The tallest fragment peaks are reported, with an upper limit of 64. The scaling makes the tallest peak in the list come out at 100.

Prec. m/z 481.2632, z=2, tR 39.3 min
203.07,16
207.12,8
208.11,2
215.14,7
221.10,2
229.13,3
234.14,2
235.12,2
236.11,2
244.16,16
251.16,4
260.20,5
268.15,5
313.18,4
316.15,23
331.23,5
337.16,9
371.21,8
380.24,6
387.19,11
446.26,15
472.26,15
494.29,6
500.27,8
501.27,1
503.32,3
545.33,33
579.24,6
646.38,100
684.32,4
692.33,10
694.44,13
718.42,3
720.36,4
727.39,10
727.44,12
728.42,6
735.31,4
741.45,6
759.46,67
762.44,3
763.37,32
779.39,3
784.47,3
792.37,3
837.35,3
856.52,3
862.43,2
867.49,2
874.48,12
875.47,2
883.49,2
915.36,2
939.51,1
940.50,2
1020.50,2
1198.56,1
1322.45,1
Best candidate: SDLTVDAIK
Match confidence: 99%
Other possibilities: n/a
Modifications: none
Chemical formula: C41H72N10O16
Calculated mass: 960.5128 Da
Explained intensity: 53%
Bonds covered: 7 of 8
Measured neutral mass: 960.512 Da
Residues the ladder does not order: I8-K9
Assignments: 646.38 y6 | 759.46 y7 | 545.33 y5 | 316.15 b3 | 472.26 p-H2O++ | 446.26 y4 | 874.48 y8 | 215.14 int(LT) | 741.45 y7-H2O | 260.20 y2 | 331.23 y3 | 684.32 b7-H2O

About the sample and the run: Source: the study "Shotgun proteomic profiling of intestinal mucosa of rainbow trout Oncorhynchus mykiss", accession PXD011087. Species sampled: Oncorhynchus mykiss. The sample: material: posterior intestinal mucosa; treatment: Yersinia ruckeri biotype 1 (CSF007-82) bath exposure; time: 3 days post exposure; extract: FASP tryptic digest. Enzyme: trypsin. Note that the instrument was TripleTOF 5600.